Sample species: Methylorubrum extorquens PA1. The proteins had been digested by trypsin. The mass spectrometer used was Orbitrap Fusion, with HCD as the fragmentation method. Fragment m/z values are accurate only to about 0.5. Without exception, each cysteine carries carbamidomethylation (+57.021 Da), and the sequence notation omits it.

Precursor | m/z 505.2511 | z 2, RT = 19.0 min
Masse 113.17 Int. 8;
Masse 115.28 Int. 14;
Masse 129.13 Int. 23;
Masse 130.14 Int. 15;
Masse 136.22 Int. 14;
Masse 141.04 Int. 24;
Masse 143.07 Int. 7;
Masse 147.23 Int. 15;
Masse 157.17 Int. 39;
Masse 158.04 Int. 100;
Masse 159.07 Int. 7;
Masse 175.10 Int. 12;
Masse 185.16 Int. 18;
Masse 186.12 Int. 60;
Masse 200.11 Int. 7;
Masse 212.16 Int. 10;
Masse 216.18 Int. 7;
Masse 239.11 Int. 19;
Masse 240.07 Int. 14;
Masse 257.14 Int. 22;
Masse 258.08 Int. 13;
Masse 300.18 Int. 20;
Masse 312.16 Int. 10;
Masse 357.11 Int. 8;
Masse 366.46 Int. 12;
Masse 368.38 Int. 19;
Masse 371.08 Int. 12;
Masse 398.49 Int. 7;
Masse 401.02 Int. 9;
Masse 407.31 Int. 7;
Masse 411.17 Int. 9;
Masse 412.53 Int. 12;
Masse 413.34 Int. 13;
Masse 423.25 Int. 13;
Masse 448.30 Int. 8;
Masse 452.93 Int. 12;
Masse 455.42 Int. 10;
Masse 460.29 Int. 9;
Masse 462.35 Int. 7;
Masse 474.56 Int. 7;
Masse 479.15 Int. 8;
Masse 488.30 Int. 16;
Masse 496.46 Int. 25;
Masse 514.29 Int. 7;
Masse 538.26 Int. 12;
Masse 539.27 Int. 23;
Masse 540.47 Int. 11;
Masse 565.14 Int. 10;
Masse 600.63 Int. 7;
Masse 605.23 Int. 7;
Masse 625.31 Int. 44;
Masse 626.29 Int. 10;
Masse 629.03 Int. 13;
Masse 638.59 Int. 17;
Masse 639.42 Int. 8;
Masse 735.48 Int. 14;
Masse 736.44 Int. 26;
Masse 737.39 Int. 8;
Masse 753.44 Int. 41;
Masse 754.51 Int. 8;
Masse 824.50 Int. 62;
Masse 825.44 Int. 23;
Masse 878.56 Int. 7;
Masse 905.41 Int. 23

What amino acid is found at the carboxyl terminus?
K = lysine.

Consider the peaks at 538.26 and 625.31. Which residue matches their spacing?
The interval measures 87.05 and matches serine (S), residue mass 87.03.

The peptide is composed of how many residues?
9 residues long.

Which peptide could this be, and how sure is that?
NAAQSDYIK (99%)

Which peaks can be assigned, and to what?
147.23	y1 +K
423.25	y3 +YI
538.26	y4 +D
625.31	y5 +S
753.44	y6 +Q
824.50	y7 +A
448.30	y8^2+ +A
186.12	b2 +NA
257.14	b3 +A
129.13	y1-18
736.44	y6-17
878.56	y8-17
239.11	b3-18
158.04	a2
496.46	parent-18^2+
136.22	immonium Y
626.29	y5 iso1
737.39	y6-17 iso1
754.51	y6 iso1
825.44	y7 iso1

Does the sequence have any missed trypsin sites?
Zero missed sites.

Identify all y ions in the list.
y1, y3, y4, y5, y6, y7 and y8.

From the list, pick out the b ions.
b2 and b3.